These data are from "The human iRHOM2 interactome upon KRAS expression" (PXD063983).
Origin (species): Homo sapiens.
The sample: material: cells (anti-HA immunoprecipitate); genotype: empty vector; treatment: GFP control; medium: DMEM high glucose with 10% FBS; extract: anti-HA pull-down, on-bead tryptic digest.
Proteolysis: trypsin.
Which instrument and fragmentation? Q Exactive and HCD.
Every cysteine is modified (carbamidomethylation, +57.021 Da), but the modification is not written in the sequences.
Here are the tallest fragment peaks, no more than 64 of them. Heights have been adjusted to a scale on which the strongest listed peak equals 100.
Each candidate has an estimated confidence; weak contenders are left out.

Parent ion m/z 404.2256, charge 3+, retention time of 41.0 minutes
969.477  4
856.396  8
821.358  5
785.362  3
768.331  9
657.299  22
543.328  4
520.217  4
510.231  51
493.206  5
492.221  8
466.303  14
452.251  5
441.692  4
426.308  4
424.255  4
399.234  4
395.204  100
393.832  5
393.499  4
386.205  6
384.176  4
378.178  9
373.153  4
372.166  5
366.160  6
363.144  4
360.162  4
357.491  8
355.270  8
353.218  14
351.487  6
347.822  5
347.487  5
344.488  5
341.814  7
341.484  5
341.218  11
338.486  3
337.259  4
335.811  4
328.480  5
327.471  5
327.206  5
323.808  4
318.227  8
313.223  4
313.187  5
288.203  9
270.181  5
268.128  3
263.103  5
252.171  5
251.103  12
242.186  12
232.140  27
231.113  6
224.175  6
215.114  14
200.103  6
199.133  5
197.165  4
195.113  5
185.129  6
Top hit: LKLAQFDYGR (0.99)
Modified residues: none | Chemical formula: C56H87N15O15 | Monoisotopic mass: 1209.6506 Da | Precursor mass error: +3.6 ppm | Matched intensity: 58% | Cleavages seen: 7 of 9 | Neutral mass: 1209.655 Da
Identified fragments:
- 185.129: int. LA
- 200.103: int. AQ
- 215.114: y2-NH3+
- 224.175: b2-H2O+
- 232.140: y2+
- 242.186: b2+
- 263.103: int. FD
- 313.187: int. LAQ
- 313.223: int. KLA
- 337.259: b3-H2O+
- 355.270: b3+
- 378.178: y3-NH3+
- 384.176: y6-H2O++
- 395.204: y3+
- 426.308: b4+
- 492.221: y4-H2O+
- 493.206: y4-NH3+
- 510.231: y4+
- 657.299: y5+
- 768.331: y6-NH3+
- 785.362: y6+
- 856.396: y7+
- 969.477: y8+